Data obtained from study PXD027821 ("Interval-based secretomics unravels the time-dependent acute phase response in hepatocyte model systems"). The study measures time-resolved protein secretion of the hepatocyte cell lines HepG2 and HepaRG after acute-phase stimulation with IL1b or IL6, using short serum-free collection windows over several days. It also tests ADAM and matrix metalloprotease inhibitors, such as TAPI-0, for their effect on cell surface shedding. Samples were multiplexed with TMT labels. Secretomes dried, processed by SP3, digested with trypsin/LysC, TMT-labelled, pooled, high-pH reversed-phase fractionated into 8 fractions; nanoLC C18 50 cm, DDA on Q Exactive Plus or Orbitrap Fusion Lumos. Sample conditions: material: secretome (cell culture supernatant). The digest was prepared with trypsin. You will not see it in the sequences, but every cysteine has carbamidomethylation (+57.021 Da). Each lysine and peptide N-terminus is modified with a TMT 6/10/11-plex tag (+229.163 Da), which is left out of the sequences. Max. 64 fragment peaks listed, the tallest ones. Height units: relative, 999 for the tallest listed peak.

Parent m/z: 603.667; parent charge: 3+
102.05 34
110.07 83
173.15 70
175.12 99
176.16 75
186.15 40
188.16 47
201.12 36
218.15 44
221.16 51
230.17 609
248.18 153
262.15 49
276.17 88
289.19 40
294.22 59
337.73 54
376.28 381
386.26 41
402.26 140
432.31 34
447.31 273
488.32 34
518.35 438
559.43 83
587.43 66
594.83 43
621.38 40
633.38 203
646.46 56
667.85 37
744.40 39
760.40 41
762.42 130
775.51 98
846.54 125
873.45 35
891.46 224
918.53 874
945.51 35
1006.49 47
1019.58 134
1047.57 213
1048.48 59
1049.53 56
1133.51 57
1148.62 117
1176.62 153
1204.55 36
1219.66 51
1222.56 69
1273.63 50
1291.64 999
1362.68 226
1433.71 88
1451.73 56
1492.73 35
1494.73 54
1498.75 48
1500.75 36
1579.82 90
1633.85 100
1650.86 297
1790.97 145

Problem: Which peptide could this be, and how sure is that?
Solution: KSEDEEDAAK, 99%

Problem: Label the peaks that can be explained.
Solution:
E immonium: 102.05
tag ion: 230.17
b1++: 294.22
b2++: 337.73
y1: 376.28
b3++: 402.26
y2: 447.31
y3: 518.35
a1: 559.43
b1: 587.43
y4: 633.38
a2: 646.46
y5-H2O: 744.40
y5: 762.42
a3: 775.51
y6-H2O: 873.45
y6: 891.46
b4: 918.53
y7: 1006.49
a5: 1019.58
b5: 1047.57
a6: 1148.62
b6: 1176.62
y9-H2O: 1204.55
y9: 1222.56
b7-H2O: 1273.63
b7: 1291.64
b8: 1362.68
b9: 1433.71

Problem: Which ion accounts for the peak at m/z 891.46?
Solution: The identity of the m/z 891.46 peak is y6: the last 6 residues (EEDAAK), charge 1+.

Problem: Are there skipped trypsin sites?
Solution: n = 1; after K1.

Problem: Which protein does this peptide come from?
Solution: RNA 3'-terminal phosphate cyclase (RTCA, O00442), residues 340 to 349.